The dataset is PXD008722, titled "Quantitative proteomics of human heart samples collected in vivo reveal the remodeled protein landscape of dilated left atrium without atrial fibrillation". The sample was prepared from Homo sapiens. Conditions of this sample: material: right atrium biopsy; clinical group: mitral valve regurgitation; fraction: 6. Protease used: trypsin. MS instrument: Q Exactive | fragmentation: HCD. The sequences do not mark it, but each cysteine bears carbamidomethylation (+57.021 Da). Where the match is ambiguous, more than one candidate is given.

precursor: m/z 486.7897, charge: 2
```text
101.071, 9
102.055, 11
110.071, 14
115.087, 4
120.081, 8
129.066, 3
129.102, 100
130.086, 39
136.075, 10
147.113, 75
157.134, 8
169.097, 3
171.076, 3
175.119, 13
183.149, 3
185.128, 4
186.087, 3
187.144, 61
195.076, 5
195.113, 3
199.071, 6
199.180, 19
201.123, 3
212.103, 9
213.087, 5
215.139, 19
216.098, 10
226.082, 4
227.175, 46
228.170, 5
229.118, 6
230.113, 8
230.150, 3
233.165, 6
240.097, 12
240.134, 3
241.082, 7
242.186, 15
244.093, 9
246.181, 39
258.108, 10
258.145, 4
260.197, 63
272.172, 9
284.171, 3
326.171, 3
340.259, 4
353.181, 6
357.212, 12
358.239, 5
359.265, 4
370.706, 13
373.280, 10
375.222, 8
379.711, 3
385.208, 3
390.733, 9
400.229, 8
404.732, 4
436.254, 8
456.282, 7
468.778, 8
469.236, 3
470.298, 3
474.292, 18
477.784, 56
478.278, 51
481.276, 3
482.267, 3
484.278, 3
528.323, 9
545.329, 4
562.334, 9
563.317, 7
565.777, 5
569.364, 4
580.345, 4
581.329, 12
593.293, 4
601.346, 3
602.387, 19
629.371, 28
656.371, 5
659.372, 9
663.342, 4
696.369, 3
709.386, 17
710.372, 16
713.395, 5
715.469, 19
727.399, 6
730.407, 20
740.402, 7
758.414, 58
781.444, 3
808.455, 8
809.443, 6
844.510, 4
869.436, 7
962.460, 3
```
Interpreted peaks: 147.113 -> y1, 246.181 -> y2, 375.222 -> y3, 474.292 -> y4, 602.387 -> y5, 715.469 -> y6, 358.239 -> y6^2, 844.510 -> y7, 258.108 -> b2, 727.399 -> b6, 129.102 -> y1-18, 130.086 -> y1-17, 228.170 -> y2-18, 357.212 -> y3-18, 456.282 -> y4-18, 240.097 -> b2-18, 241.082 -> b2-17, 353.181 -> b3-18, 481.276 -> b4-18, 580.345 -> b5-18, 581.329 -> b5-17, 709.386 -> b6-18, 710.372 -> b6-17, 808.455 -> b7-18, 809.443 -> b7-17, 404.732 -> b7-18^2, 101.071 -> a1, 230.113 -> a2, 477.784 -> parent-18^2, 478.278 -> parent-17^2, 470.298 -> internal EIKV, 102.055 -> E immonium
Candidate peptides:
1. QEIKVEVK	almost certain, 99%
Precursor error: -0.3 ppm
Bonds covered: 7 of 7
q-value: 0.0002
From protein: Band 4.1-like protein 2 (EPB41L2, O43491)
Location: 137-144
Precursor neutral mass: 971.565 Da